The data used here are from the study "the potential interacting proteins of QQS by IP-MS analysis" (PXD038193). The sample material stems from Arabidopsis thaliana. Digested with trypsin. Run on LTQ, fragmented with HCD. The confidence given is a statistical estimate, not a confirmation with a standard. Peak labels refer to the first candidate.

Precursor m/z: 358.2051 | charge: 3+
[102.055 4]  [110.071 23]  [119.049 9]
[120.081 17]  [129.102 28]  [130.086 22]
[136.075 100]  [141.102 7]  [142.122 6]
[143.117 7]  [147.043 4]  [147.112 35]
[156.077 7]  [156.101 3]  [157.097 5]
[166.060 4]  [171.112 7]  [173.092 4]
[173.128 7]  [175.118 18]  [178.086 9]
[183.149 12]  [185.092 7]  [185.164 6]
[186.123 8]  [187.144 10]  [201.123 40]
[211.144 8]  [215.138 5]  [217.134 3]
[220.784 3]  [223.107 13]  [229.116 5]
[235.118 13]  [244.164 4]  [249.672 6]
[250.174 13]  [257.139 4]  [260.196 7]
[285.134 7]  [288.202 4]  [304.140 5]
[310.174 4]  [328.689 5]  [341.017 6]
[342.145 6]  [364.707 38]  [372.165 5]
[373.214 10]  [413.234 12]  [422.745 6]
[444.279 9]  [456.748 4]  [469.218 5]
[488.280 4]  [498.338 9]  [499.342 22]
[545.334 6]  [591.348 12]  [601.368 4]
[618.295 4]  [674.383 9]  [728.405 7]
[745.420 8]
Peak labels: 175.118 y1, 545.334 y4, 674.383 y5, 745.420 y6, 373.214 y6 2+, 422.745 y7 2+, 229.116 b2, 328.689 y5-H2O 2+, 728.405 y6-NH3, 364.707 y6-NH3 2+, 310.174 b3-H2O, 201.123 a2, 102.055 immonium E
Interpretation: DIVAEELKR, probability 98%
Mods: none
Formula: C46H81N13O16
Calculated mass: 1071.5924 Da
Precursor mass error: +1.0 ppm
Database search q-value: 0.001
Measured neutral mass: 1071.593 Da
Order taken from the database: D1-I2, E6-K8